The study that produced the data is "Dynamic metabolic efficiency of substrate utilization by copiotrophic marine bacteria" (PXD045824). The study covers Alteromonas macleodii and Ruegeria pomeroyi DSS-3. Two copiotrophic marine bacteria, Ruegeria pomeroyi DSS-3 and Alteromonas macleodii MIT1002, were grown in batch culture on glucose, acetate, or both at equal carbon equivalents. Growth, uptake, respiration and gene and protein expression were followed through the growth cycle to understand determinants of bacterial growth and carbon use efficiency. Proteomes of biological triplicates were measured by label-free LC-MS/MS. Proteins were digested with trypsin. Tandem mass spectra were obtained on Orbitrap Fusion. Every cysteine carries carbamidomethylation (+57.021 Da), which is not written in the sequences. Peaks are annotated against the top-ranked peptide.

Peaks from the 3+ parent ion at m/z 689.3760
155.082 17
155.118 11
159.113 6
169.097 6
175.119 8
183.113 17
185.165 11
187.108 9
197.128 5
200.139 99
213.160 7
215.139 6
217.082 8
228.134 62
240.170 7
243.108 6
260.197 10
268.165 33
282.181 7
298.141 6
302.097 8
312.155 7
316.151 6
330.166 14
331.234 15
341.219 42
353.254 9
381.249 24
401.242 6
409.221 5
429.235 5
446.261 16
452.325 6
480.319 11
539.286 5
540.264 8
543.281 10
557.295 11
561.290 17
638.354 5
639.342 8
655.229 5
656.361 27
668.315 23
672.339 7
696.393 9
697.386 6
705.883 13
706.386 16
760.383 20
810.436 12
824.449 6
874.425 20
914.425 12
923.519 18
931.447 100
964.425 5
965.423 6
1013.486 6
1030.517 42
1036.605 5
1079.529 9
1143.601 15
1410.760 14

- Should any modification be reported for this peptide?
  Nope.

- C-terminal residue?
  K (lysine).

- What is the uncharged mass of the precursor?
  2065.106 Da. Working: subtract the proton mass 1.00728 from the m/z, then multiply by 3.

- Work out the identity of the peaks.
  260.197: y2, 331.234: y3, 446.261: y4, 561.290: y5, 760.383: y7, 874.425: y8, 931.447: y9, 1030.517: y10, 1143.601: y11, 1410.760: y14, 705.883: y14++, 228.134: b2, 341.219: b3, 557.295: b5, 656.361: b6, 810.436: b8, 923.519: b9, 1036.605: b10, 429.235: y4-NH3, 543.281: y5-H2O, 914.425: y9-NH3, 1013.486: y10-NH3, 539.286: b5-H2O, 540.264: b5-NH3, 638.354: b6-H2O, 200.139: a2, 155.082: internal-PG, 185.165: internal-LV-CO, 197.128: internal-VP, 213.160: internal-LV, 215.139: internal-IT, 217.082: internal-TD, 243.108: internal-GNA, 268.165: internal-PGL, 298.141: internal-TDV-H2O, 302.097: internal-DDA, 312.155: internal-DVP, 316.151: internal-TDV, 330.166: internal-ITD, 381.249: internal-PGLL, 480.319: internal-PGLLV, 706.386: y14++ iso1

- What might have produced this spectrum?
  NLITDVPGLLVGNAQDDALK (confident, 99%)

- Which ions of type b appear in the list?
  b2, b3, b5, b6, b8, b9 and b10.

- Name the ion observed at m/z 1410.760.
  The m/z 1410.760 peak is y14, meaning the last 14 residues (PGLLVGNAQDDALK), charge 1+.

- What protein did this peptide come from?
  Peptidase, T4 family (SPO0129, Q5LWS1, Ruegeria pomeroyi), residues 7 to 26.